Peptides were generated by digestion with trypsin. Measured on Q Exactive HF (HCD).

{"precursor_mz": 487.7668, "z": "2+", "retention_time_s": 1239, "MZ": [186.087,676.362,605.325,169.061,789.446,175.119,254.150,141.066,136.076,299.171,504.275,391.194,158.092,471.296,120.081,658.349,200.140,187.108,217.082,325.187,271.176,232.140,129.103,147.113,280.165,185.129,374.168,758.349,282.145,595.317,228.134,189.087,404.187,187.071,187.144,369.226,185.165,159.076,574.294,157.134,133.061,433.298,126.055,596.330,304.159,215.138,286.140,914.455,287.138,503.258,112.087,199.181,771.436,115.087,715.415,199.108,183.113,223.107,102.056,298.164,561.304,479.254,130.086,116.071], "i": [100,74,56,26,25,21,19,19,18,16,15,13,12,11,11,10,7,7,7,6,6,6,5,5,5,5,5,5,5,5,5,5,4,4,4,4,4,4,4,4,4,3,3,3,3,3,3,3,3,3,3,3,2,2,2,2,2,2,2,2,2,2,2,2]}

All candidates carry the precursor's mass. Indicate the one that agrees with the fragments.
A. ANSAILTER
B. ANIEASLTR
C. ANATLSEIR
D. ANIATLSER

It's D: ANIATLSER.

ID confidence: firm
Matched peaks:
175.119: y1
304.159: y2
391.194: y3
504.275: y4
605.325: y5
676.362: y6
789.446: y7
186.087: b2
299.171: b3
287.138: y2-NH3
374.168: y3-NH3
658.349: y6-H2O
771.436: y7-H2O
169.061: b2-NH3
282.145: b3-NH3
158.092: a2
271.176: a3
479.254: prec-NH3²⁺
157.134: IA-CO internal
185.129: IA internal
187.144: TL-CO internal
189.087: SE-CO internal
200.140: NI-CO internal
215.138: TL internal
217.082: SE internal
228.134: NI internal
102.056: immonium E
112.087: immonium R-NH3